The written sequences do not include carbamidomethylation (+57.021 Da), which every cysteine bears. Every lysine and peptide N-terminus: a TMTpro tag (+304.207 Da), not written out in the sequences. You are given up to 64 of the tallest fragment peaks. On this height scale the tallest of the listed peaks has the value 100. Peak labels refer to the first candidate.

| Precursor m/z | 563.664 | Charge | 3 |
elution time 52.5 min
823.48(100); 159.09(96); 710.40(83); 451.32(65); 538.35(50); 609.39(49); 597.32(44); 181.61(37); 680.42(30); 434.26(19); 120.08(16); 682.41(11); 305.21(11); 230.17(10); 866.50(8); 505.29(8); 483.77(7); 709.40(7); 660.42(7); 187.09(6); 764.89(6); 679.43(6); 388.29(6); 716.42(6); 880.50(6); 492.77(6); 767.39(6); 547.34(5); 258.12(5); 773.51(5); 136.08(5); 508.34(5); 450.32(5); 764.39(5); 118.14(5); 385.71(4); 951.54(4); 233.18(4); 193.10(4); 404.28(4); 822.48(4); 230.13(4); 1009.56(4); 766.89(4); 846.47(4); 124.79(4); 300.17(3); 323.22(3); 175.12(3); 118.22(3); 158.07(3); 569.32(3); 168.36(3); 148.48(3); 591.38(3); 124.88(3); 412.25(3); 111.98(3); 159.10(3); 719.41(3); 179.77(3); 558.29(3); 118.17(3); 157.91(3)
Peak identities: 451.32 y1 +K, 538.35 y2 +S, 609.39 y3 +A, 680.42 y4 +A, 866.50 y5 +W, 434.26 b1 +E, 597.32 b2 +Y, 710.40 b3 +I, 823.48 b4 +L, 1009.56 b5 +W, 591.38 y3-H2O, 569.32 a2, 682.41 a3, 230.13 internal WA-CO, 258.12 internal WA, 300.17 internal LW, 136.08 Imm-Y, 159.09 Imm-W, 305.21 whole tag
First choice: EYILWAASK
Assignment confidence: 0.99
Competing matches: none
PTMs: only the fixed ones
Monoisotopic mass: 1687.9794 Da
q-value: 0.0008
From protein: Phosphatidylinositol 4-kinase alpha (PI4KA, P42356)
Location: 1671-1679
Organism: Homo sapiens
Precursor neutral mass: 1687.970 Da

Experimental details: Sample organism: Homo sapiens. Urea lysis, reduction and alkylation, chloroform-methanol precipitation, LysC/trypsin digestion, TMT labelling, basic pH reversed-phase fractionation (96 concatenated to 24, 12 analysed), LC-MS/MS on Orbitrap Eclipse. Conditions of this sample: material: Merkel cell carcinoma cells. Digestion protease: trypsin. The mass spectrometer used was Orbitrap Eclipse, with HCD as the fragmentation method.